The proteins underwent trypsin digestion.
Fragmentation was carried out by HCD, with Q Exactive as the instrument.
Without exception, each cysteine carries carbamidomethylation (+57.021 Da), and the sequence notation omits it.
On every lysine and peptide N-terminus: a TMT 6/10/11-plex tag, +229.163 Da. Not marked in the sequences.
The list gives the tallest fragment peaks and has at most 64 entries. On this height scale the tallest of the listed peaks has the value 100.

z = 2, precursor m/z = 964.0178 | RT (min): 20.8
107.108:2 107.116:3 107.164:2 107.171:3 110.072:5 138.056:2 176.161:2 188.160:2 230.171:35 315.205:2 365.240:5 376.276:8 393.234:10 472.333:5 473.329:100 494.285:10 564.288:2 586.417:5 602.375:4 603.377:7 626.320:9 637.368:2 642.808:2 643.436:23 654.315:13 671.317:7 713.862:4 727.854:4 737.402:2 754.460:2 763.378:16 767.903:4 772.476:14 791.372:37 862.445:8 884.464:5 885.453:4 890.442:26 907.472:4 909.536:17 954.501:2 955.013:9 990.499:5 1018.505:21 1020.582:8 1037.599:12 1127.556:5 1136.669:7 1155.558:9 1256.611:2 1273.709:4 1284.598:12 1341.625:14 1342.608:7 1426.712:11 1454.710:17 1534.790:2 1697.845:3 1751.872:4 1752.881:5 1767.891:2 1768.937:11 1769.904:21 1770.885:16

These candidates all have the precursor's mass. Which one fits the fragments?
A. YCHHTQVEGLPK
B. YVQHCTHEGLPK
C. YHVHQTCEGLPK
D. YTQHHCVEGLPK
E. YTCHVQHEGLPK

Pick E, YTCHVQHEGLPK. Looking at matched b and y ions, we get 15 for A, 17 for B, 15 for C, 16 for D and 25 for E.

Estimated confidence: 99%
Interpreted peaks: y1 = 376.276; y2 = 473.329; y3 = 586.417; y4 = 643.436; y5 = 772.476; y6 = 909.536; y7 = 1037.599; y8 = 1136.669; y9 = 1273.709; y9^2 = 637.368; y11 = 1534.790; y11^2 = 767.903; b1 = 393.234; b2 = 494.285; b3 = 654.315; b4 = 791.372; b5 = 890.442; b6 = 1018.505; b7 = 1155.558; b8 = 1284.598; b8^2 = 642.808; b9 = 1341.625; b9^2 = 671.317; b10 = 1454.710; b10^2 = 727.854; y5-18 = 754.460; y7-17 = 1020.582; a1 = 365.240; a3 = 626.320; a4 = 763.378; a5 = 862.445; a6 = 990.499; a8 = 1256.611; a10 = 1426.712; precursor-18^2 = 955.013; imm. H = 110.072; whole tag = 230.171